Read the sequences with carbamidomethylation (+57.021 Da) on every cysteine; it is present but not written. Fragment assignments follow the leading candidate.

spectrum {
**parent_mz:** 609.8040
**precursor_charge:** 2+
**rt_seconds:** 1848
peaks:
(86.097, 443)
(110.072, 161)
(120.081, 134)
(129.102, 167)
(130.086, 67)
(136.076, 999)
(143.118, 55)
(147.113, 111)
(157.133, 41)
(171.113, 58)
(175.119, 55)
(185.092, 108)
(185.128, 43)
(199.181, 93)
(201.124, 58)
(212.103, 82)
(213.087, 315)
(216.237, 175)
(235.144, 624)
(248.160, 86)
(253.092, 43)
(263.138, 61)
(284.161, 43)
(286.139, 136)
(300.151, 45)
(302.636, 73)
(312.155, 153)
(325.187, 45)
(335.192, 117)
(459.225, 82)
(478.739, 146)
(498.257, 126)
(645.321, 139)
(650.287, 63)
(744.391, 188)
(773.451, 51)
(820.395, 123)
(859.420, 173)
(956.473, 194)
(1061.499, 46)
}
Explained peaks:
147.113 y1 +K
248.160 y2 +T
335.192 y3 +S
498.257 y4 +Y
645.321 y5 +F
744.391 y6 +V
859.420 y7 +D
956.473 y8 +P
478.739 y8^2
263.138 b2 +YV
129.102 y1-18
130.086 y1-17
235.144 a2
185.092 int PD-28
213.087 int PD
312.155 int VPD
459.225 int PDVF
120.081 imm. F
136.076 imm. Y
Candidates, best first:
  YVPDVFYSTK: very strong, 99%
Modifications: none
Chemical formula: C59H83N11O17
Calculated mass: 1217.5968 Da
Precursor mass error: -2.8 ppm
Protein match: Nuclear protein localization protein 4 (EmuJ_001148600, A0A068YNU7)
Location: 422-431
Species: Echinococcus multilocularis
Order not fixed by the main ion series: Y1-V2

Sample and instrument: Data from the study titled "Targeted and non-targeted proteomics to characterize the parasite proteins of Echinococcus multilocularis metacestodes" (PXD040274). The analysed material came from Echinococcus multilocularis. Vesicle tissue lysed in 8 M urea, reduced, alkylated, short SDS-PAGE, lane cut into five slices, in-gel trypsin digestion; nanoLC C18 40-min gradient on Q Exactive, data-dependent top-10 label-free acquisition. Recorded for this sample: material: metacestode vesicle tissue; method: nanoLC C18, Q Exactive, data-dependent label-free. Proteins were digested with trypsin. Method used for fragmentation: HCD.